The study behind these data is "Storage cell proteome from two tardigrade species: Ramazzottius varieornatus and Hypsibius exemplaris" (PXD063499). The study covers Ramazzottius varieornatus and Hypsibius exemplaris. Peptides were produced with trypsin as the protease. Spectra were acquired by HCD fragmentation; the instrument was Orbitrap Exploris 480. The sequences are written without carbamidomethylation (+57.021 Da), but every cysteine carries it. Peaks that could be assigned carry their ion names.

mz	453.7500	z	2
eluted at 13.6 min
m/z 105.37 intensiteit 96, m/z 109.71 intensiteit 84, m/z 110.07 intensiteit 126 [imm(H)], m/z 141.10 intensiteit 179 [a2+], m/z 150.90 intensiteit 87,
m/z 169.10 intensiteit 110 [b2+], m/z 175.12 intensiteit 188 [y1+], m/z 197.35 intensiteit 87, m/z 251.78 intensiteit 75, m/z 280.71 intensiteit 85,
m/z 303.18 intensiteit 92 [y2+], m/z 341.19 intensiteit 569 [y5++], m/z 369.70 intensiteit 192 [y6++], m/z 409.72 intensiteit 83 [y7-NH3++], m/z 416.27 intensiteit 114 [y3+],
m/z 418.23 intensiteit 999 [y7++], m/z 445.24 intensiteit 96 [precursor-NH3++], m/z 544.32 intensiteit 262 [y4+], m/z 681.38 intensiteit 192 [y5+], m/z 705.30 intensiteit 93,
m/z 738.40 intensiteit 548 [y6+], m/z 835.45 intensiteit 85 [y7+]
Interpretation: APGHQLQR (near certain, 99%)
Mods: none | Bond coverage: 7 of 7 | Organism: Hypsibius exemplaris